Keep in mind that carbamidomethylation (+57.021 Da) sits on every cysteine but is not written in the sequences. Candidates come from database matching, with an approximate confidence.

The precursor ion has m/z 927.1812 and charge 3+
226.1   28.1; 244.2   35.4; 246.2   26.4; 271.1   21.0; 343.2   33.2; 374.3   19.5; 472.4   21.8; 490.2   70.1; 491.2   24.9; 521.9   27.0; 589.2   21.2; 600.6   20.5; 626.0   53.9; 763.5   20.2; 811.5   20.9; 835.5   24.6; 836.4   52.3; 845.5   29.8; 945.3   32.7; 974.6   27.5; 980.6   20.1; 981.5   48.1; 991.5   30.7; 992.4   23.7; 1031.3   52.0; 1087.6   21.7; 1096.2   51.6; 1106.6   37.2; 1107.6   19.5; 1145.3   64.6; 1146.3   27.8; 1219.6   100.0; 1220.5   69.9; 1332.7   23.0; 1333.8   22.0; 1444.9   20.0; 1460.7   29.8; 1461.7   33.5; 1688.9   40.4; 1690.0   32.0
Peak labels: 246.2: y2; 836.4: y8; 1107.6: y10; 1461.7: y13; 845.5: y15++; 945.3: y17++; 981.5: y18++; 1031.3: y19++; 1096.2: y20++; 1145.3: y21++; 1219.6: y22++; 343.2: b3; 490.2: b4; 589.2: b5; 974.6: y9-H2O; 1087.6: y20-NH3++ or y20-H2O++; 491.2: b4 M+1
Shortlist:
  VDKFVETASIDIQIIDRPGPPQ[+0.9840]IVK, low, 50%
  VDKFVETASIDIQ[+0.9840]IIDRPGPPQIVK, very low, 35%
Localization is not certain.
Source protein: Myosin-binding protein C, slow-type (MYBPC1, Q00872)
Location: 915-939
Neutral mass: 2778.522 Da

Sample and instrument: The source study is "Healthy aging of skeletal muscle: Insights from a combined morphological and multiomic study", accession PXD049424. The sample is from Homo sapiens. Cleaved with trypsin. The measurements used Orbitrap Fusion Lumos as the mass spectrometer and HCD for fragmentation. MS2 resolution: low (0.5 m/z tolerance).